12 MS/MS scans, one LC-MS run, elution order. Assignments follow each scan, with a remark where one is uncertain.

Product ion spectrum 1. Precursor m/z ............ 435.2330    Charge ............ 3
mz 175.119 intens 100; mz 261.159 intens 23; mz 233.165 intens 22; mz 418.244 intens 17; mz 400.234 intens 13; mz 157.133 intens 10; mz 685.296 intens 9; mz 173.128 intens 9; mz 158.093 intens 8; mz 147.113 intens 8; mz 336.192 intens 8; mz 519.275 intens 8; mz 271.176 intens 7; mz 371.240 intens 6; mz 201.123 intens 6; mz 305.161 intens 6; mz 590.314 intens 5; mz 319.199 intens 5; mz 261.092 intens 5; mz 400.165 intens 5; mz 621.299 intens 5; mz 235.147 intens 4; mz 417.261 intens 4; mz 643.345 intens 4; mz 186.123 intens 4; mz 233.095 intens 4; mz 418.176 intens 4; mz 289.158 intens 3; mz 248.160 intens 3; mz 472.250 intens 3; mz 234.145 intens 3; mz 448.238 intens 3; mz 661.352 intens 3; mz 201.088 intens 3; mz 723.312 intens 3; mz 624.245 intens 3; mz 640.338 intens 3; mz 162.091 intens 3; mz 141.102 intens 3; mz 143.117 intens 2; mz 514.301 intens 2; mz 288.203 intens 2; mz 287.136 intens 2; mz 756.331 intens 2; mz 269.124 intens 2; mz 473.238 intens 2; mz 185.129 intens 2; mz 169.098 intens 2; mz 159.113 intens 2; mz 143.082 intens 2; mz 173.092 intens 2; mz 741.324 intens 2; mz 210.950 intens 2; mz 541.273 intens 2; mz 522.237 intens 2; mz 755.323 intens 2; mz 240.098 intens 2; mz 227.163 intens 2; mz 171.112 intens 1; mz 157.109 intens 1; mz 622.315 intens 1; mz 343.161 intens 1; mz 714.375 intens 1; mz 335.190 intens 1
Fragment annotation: 143.117 a2, 147.113 y1, 171.112 b2, 248.160 y2, 319.199 y3, 448.238 y4, 514.301 b5, 519.275 y5, 590.314 y6, 643.345 b6, 661.352 y7, 714.375 b7
Likeliest peptide: AVK(+57.02)SAEAAAEATK
How sure: speculative, 30%
Not ruled out: (+57.02)-AVKSAEAAAEATK (speculative, 5%)
The fragments leave the site open.

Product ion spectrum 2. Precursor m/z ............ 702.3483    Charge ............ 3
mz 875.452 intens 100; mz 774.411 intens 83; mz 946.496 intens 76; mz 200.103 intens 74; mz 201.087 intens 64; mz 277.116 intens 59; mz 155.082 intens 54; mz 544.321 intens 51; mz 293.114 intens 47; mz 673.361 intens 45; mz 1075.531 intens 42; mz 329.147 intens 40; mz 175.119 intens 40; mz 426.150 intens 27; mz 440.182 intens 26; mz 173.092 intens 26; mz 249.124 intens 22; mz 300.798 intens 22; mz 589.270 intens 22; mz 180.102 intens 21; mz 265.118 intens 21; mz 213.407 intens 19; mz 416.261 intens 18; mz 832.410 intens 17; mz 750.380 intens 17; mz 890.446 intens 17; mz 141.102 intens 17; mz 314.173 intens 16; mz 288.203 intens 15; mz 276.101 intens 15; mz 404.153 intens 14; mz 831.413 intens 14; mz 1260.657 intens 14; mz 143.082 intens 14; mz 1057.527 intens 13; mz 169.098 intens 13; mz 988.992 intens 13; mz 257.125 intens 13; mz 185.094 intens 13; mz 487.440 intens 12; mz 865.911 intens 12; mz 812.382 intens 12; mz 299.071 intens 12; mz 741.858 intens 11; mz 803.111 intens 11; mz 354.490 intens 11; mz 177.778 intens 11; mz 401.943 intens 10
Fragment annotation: 143.082 int. AA, 155.082 int. AT-H2O, 173.092 int. AT, 175.119 y1, 200.103 b3, 201.087 int. AE, 257.125 int. QQ, 276.101 int. M(+15.99)Q, 288.203 y2, 314.173 int. AEL, 329.147 b4, 416.261 y3, 544.321 y4, 589.270 b6, 673.361 y5, 750.380 y12-NH3²⁺, 774.411 y6, 832.410 y13²⁺, 875.452 y7, 946.496 y8, 988.992 y16²⁺, 1057.527 y9-H2O, 1075.531 y9, 1260.657 y10
Likeliest peptide: GAAELM(+15.99)QQK(+57.02)EATTEQQLR
How sure: good, 90%

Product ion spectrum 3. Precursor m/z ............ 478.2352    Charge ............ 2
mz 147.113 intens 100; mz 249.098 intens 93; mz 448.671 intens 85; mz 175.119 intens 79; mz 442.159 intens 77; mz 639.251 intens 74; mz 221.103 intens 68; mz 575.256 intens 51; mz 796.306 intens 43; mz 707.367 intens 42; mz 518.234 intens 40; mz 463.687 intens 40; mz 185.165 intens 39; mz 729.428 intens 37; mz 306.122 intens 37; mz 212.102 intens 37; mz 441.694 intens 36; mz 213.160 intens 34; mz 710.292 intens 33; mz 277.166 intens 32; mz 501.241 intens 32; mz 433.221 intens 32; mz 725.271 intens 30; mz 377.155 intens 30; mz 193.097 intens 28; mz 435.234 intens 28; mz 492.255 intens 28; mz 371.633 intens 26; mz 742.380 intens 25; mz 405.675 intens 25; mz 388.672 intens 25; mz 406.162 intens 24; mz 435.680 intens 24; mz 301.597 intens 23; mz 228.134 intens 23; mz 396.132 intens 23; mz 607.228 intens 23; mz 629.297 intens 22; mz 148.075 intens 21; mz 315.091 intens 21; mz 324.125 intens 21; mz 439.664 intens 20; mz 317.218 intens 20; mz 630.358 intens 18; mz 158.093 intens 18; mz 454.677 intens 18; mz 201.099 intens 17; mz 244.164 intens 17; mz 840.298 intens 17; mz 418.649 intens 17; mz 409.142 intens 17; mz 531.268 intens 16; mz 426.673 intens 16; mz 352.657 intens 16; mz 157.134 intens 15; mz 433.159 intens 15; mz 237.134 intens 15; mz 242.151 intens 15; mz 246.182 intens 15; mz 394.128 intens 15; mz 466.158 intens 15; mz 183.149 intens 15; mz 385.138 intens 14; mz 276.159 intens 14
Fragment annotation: 147.113 y1, 221.103 a2, 246.182 y2, 249.098 b2, 306.122 b3, 317.218 y3, 377.155 b4, 639.251 b6, 707.367 y7, 710.292 b7
Likeliest peptide: (-18.01)-EHGAFDAVK
How sure: speculative, 35%

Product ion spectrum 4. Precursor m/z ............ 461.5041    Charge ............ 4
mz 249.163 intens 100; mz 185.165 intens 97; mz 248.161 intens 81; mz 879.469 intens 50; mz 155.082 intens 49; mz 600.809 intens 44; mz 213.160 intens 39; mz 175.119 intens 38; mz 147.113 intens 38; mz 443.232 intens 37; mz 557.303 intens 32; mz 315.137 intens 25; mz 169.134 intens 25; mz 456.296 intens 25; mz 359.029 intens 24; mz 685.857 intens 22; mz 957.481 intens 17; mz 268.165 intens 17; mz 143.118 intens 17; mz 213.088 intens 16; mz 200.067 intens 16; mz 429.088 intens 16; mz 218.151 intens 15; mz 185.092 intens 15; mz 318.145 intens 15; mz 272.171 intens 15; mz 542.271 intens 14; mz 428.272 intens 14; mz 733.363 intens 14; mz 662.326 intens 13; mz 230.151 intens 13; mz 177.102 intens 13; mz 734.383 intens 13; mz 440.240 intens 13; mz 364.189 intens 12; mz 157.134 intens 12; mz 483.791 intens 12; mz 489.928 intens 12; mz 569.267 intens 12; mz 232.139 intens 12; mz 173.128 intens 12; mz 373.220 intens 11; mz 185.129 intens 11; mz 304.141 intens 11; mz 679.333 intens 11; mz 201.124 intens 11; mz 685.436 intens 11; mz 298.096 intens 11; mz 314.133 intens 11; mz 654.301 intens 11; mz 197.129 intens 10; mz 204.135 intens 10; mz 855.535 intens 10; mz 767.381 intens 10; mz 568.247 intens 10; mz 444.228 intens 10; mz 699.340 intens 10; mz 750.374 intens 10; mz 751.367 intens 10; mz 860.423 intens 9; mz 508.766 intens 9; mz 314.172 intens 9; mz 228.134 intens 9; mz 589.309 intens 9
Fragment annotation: 147.113 y1, 185.165 a2, 201.124 y2-NH3, 213.160 b2, 218.151 y2, 268.165 int. PGL, 314.172 int. ELA, 318.145 int. YPG, 440.240 y7²⁺, 489.928 y13³⁺, 508.766 y8²⁺, 589.309 int. PGLPSH, 600.809 y10²⁺, 662.326 int. PQH(+57.02)EL, 685.857 y12²⁺, 733.363 int. PQH(+57.02)ELA, 734.383 y13²⁺, 879.469 y7
Likeliest peptide: VIYPGLPSHPQH(+57.02)ELAK
How sure: fair, 65%
Not ruled out: VIYPGLPSHPQHE(+57.02)LAK (speculative, 5%)
The fragments leave the site open.

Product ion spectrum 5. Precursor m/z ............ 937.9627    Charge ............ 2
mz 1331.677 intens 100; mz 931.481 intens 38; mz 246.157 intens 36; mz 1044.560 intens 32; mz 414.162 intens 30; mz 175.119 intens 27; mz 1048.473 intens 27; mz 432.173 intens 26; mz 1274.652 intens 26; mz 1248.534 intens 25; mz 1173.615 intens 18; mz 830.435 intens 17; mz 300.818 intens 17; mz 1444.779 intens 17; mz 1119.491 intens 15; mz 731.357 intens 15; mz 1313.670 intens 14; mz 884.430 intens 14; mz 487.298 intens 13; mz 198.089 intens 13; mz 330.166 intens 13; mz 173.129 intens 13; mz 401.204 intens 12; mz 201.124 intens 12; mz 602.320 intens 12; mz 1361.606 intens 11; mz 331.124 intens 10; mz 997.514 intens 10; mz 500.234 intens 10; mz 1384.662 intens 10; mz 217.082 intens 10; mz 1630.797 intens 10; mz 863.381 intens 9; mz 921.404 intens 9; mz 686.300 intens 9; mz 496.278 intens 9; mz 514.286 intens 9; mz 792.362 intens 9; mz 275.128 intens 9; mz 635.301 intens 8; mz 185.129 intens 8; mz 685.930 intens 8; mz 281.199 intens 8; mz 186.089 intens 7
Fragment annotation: 173.129 a2, 175.119 y1, 201.124 b2, 330.166 b3, 331.124 int. DSQ, 401.204 b4, 496.278 b5-H2O, 514.286 b5, 792.362 y7, 863.381 y8, 1048.473 y10, 1119.491 y11, 1248.534 y12, 1361.606 y13
Likeliest peptide: SIEALLEAGQAQ(+0.98)DSQASR
How sure: tentative, 50%
Not ruled out: SIEALLEAGQAQDSQ(+0.98)ASR (tentative, 45%)
The fragments leave the site open.

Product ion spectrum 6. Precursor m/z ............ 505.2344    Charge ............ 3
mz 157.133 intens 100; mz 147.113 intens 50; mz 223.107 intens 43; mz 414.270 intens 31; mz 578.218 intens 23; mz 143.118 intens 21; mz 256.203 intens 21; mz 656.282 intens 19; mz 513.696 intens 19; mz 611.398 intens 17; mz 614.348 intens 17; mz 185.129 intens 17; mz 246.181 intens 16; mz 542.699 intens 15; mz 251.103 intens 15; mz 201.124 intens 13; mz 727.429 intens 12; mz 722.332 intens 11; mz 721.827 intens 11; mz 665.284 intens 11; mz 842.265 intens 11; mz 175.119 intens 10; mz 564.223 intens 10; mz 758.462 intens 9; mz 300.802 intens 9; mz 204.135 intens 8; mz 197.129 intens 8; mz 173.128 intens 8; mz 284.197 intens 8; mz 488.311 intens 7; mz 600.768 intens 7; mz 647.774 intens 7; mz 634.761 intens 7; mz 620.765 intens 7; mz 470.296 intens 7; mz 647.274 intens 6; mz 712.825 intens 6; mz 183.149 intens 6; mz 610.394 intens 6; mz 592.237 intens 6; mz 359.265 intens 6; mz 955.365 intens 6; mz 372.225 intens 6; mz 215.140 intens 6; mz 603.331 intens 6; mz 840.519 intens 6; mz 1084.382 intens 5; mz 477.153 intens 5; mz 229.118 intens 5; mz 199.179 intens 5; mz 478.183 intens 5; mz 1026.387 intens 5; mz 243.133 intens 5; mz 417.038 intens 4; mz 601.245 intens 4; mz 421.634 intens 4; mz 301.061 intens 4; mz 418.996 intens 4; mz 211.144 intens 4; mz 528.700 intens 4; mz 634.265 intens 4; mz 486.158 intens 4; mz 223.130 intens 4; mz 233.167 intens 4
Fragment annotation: 147.113 y1, 157.133 a2, 185.129 b2, 246.181 y2, 359.265 y3, 470.296 y4-H2O, 488.311 y4, 600.768 y10²⁺, 665.284 y11²⁺, 712.825 y12-H2O²⁺, 721.827 y12²⁺, 722.332 y12²⁺ M+1, 1026.387 b9
Likeliest peptide: ALENNMSLDEIVK, carrying a calcium ion in place of two protons (+37.947 Da) at an undetermined site
How sure: good, 90%

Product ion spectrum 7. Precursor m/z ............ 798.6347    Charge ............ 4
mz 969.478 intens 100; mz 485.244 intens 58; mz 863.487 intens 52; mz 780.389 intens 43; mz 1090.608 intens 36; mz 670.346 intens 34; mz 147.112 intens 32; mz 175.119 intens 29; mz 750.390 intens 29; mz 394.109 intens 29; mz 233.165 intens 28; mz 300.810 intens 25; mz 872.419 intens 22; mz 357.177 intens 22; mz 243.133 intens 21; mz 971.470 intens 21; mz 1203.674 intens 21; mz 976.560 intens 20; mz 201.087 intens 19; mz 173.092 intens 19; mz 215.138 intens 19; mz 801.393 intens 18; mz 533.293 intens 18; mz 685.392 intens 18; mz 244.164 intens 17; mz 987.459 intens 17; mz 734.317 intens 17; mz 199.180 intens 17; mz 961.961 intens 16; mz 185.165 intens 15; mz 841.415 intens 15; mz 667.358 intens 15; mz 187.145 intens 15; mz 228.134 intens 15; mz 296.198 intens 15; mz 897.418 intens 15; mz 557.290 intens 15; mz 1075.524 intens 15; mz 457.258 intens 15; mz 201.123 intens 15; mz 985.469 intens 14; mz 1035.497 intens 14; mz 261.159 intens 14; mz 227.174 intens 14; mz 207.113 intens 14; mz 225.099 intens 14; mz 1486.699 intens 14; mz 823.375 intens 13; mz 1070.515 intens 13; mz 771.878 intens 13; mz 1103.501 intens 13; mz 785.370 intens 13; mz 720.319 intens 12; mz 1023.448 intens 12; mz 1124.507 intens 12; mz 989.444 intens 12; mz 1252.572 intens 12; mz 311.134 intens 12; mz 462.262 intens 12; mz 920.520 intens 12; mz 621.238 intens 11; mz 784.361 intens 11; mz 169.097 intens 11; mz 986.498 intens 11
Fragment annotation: 147.112 y1, 233.165 a2, 261.159 b2, 462.262 y4, 485.244 y9²⁺, 533.293 y5, 670.346 y6, 784.361 y7-NH3, 801.393 y7, 872.419 y8, 969.478 y9, 986.498 b8, 987.459 y18-H2O²⁺, 1070.515 y10, 1103.501 y20²⁺, 1252.572 b22-H2O²⁺, 1486.699 y14
Likeliest peptide: FLSH(+15.99)C(+57.02)LLVTLAC(+57.02)HHPGDFTPAMHASLDK
How sure: tentative, 40%

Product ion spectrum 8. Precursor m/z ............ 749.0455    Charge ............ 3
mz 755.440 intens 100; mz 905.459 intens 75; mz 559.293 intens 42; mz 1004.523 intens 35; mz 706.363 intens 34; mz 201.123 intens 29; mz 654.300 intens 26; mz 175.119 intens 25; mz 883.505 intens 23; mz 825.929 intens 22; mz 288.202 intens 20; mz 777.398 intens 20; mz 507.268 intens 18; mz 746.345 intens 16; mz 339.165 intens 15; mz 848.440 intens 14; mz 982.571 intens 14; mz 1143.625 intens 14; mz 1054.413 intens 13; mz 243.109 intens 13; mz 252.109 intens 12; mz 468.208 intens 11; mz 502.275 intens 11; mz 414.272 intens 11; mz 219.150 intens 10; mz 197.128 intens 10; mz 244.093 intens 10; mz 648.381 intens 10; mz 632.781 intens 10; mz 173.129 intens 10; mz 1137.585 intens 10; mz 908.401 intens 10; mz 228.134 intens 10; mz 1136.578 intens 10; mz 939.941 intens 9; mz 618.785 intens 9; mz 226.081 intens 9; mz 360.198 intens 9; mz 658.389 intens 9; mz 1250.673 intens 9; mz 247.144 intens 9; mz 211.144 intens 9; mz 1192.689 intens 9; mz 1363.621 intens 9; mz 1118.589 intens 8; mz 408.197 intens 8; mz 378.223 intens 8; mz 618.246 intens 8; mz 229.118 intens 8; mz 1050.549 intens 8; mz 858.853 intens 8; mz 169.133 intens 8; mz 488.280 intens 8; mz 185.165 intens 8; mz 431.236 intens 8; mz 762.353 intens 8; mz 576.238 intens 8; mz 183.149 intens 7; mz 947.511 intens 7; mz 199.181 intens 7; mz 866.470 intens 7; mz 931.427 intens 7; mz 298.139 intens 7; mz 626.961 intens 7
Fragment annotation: 175.119 y1, 228.134 int. VGA, 360.198 y3, 431.236 y4, 502.275 y5, 559.293 y6, 706.363 y7, 777.398 y8, 848.440 y9, 905.459 y10, 1004.523 y11
Likeliest peptide: DANKENTLNQLVGAAFGAAGQR
How sure: good, 90%

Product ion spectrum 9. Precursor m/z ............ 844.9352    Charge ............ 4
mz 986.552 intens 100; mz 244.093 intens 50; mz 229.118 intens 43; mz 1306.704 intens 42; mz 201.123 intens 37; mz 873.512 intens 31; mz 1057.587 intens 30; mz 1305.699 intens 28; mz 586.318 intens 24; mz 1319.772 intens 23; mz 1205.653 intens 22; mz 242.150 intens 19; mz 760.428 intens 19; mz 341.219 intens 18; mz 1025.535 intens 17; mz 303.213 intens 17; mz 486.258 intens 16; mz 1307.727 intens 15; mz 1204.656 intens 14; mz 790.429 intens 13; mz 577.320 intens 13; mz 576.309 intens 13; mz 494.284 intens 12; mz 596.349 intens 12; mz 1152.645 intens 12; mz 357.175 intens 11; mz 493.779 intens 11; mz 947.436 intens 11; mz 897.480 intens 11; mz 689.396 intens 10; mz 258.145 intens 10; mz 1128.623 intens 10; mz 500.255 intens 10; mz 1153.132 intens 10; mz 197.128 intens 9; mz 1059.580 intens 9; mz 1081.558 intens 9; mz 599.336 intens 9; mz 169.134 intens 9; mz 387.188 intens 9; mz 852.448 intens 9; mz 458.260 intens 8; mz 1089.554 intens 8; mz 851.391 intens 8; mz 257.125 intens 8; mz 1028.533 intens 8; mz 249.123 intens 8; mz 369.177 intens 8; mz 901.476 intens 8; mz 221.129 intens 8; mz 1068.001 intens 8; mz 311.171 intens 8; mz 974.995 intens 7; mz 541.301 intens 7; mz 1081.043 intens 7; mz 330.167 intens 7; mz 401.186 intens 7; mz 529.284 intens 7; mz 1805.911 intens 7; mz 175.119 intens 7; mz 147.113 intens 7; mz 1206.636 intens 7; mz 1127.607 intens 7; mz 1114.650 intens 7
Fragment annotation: 175.119 y1, 303.213 y2, 576.309 y5, 586.318 b6, 689.396 y6, 760.428 y7, 873.512 y8, 1114.650 y10
Likeliest peptide: KSEAAVPPWVESHDEETIQQQILALSADKR as its M+1 isotope
How sure: fair, 75%
Not ruled out: KSEAAVPPWVESHDEETIQ(+0.98)QQILALSADKR (speculative, 5%)
Deamidation and a 13C precursor both add about 1 Da.

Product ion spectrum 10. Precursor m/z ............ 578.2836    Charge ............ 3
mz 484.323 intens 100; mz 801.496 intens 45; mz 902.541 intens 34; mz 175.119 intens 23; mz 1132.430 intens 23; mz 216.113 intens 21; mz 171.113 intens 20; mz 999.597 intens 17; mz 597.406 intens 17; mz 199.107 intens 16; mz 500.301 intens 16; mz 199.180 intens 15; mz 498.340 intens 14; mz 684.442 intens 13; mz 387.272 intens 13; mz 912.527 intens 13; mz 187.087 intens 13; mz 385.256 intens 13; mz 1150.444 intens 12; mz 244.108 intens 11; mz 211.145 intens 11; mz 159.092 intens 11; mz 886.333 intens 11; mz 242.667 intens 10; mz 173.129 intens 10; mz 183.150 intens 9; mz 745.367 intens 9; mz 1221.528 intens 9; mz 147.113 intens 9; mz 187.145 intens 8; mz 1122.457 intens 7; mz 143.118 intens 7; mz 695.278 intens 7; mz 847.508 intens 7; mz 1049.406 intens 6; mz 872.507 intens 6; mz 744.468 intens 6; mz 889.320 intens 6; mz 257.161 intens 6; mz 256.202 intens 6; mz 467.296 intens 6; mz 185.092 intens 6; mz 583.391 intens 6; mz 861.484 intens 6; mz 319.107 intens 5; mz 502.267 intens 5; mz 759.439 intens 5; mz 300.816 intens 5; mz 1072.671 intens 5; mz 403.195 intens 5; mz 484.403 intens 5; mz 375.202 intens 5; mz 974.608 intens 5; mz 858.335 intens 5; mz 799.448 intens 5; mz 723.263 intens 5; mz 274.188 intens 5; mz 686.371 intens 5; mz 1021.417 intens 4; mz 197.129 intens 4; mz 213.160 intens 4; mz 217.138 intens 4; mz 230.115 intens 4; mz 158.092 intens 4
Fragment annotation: 158.092 y1-NH3, 159.092 W immonium, 175.119 y1, 183.150 int. PL-CO, 197.129 int. VP, 211.145 int. PL, 213.160 int. LV, 216.113 a2, 242.667 y4²⁺, 244.108 b2, 257.161 y2-NH3, 274.188 y2, 387.272 y3, 467.296 y4-NH3, 484.323 y4, 583.391 y5, 684.442 y6, 695.278 a6, 723.263 b6, 745.367 y12²⁺, 847.508 y7, 858.335 a7, 886.333 b7, 1049.406 b8, 1122.457 a9, 1132.430 b9-H2O, 1150.444 b9
Likeliest peptide: GWDENVYYTVPLVR and a sodium ion in place of a proton (+21.982 Da), position not fixed by the fragments
How sure: good, 90%

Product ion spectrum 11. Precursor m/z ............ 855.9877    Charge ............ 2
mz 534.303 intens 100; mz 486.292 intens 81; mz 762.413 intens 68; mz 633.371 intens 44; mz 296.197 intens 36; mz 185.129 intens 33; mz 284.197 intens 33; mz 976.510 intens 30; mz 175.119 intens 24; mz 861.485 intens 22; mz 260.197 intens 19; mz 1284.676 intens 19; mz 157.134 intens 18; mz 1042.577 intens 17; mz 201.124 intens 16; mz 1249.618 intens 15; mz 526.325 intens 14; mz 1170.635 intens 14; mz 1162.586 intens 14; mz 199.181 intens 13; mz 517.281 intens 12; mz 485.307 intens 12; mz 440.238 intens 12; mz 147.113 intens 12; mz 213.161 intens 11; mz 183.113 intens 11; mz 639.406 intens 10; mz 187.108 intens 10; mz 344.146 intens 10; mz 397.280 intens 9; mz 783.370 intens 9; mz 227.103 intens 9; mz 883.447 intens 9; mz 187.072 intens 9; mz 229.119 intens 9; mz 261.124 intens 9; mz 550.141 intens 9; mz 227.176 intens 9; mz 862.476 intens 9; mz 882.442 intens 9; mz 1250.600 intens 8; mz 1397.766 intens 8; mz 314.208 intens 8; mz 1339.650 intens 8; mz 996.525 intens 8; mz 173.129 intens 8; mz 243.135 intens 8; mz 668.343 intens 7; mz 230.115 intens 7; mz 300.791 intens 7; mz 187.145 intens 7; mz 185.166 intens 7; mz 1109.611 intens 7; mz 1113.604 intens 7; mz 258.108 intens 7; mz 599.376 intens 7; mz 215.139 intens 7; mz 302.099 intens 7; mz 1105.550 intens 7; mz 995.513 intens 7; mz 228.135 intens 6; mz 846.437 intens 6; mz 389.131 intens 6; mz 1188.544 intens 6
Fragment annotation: 147.113 y1, 173.129 a2, 183.113 b2-H2O, 201.124 b2, 260.197 y2, 296.197 b3-H2O, 314.208 b3, 486.292 y4, 599.376 y5, 1042.577 y9, 1113.604 y10, 1170.635 y11, 1284.676 y12, 1397.766 y13
Likeliest peptide: VTILNGASQDLIPQ(+0.98)LK
How sure: good, 95%

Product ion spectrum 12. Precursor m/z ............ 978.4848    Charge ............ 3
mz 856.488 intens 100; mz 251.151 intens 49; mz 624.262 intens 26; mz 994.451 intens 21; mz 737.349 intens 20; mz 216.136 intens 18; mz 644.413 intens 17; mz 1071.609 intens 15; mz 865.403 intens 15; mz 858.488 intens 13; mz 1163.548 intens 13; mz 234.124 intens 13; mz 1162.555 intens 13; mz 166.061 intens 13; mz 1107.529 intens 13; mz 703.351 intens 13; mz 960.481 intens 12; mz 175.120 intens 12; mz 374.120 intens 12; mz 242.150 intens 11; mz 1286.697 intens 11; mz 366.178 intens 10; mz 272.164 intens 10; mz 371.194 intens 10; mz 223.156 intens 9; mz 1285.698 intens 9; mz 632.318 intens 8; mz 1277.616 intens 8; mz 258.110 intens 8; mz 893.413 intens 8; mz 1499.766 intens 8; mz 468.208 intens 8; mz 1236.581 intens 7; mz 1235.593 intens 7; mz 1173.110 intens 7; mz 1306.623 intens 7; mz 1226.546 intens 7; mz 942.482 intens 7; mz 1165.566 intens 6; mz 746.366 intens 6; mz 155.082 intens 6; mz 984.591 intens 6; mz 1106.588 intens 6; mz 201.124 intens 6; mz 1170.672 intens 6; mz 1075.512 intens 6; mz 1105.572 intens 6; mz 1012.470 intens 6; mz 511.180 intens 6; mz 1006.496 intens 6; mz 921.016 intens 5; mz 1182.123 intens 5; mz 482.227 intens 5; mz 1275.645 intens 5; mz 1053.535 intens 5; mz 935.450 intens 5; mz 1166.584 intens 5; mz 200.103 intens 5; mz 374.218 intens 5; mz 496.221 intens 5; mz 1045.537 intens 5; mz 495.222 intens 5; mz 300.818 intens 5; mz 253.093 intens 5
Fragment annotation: 175.120 y1, 272.164 b3, 632.318 y5, 703.351 y6, 942.482 y9-H2O, 960.481 y9, 1075.512 y10, 1162.555 y11, 1275.645 y12, 1499.766 y14-H2O
Likeliest peptide: SALYYVDLSGGKC(+57.02)ELLSDGSLAIC(+57.02)SPR as its M+2 isotope
How sure: good, 90%

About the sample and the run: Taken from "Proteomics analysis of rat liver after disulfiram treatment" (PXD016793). Material from Rattus norvegicus was analysed. The sample: strain: Sprague-Dawley; material: liver; treatment: none (standard diet alone); dose: 0 mg/kg body weight; medium: standard diet; time: 12 weeks. The enzyme used for digestion was trypsin. The spectra come from Q Exactive, and fragmentation was by HCD.